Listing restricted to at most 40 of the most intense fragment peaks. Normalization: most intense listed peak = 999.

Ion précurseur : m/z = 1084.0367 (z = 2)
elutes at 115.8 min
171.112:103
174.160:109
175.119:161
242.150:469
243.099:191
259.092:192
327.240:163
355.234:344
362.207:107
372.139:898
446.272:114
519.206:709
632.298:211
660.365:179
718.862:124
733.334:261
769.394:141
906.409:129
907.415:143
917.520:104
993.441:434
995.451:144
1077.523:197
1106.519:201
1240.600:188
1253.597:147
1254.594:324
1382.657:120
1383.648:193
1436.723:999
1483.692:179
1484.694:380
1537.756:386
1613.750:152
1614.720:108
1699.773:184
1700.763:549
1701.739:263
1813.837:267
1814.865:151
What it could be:
1) GLAILSETEFLSC[+57.0215]ANDASIR, confident
PTMs: carbamidomethylation on C13
Precursor mass error: -1.8 ppm
Matched intensity: 29%
Cleavages seen: 11 of 19
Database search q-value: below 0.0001
From protein: Phospholipase A-2-activating protein (Plaa, G3HH63)
Position in protein: 196-215
Taxon: Cricetulus griseus
Residues whose order the peaks leave open: G1-L2, S6-E7, T8-E9, C13-D16, A17-I19
Explained peaks:
171.112	b2
175.119	y1
242.150	b3
327.240	a4
355.234	b4
446.272	y4
733.334	y13-H2O 2+
906.409	y8
907.415	y8 13C
993.441	y9
1106.519	y10
1253.597	y11
1483.692	y13
1699.773	y15

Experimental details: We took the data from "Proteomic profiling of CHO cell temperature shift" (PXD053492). organism=Cricetulus griseus. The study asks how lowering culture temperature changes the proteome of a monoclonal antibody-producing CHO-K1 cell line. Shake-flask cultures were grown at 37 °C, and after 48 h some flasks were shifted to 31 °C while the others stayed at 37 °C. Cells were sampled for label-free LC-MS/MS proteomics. Conditions of this sample: strain: CHO-K1 (monoclonal antibody producing); material: cells; medium: SFM-II; treatment: 37 °C (no shift). The protease here was trypsin. Note that the data were acquired on Orbitrap Eclipse with HCD fragmentation.